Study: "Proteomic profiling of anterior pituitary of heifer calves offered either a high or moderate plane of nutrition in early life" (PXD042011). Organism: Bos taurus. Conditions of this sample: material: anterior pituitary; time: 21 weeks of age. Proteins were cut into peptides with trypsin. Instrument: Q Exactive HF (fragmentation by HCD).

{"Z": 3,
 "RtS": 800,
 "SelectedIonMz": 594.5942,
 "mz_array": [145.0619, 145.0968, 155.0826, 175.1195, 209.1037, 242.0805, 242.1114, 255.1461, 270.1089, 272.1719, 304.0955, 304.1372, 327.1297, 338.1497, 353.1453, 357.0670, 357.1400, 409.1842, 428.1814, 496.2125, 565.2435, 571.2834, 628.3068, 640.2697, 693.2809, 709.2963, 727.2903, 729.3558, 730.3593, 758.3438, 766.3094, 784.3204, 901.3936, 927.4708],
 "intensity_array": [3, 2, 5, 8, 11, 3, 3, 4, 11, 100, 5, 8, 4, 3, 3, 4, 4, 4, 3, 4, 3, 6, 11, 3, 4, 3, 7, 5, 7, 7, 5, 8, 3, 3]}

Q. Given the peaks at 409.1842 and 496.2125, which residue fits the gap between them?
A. Spacing 87.0283 -> serine (S), residue mass 87.0320.

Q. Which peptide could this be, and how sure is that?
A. HAEASSGSGPGDTGPSDPR
Confidence in the match: 0.99

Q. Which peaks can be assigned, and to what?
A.
175.12: y1
272.17: y2
571.28: y5
628.31: y6
729.36: y7
901.39: y9
209.10: b2
338.15: b3
409.18: b4
496.21: b5
640.27: b7
784.32: b9
255.15: y2-NH3
565.24: b6-H2O
709.30: b8-H2O
766.31: b9-H2O
145.06: int. SG
155.08: int. GP
270.11: int. PGD
327.13: int. GPGD
357.14: int. GPSD
428.18: int. PGDTG

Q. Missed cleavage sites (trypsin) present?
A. There are none.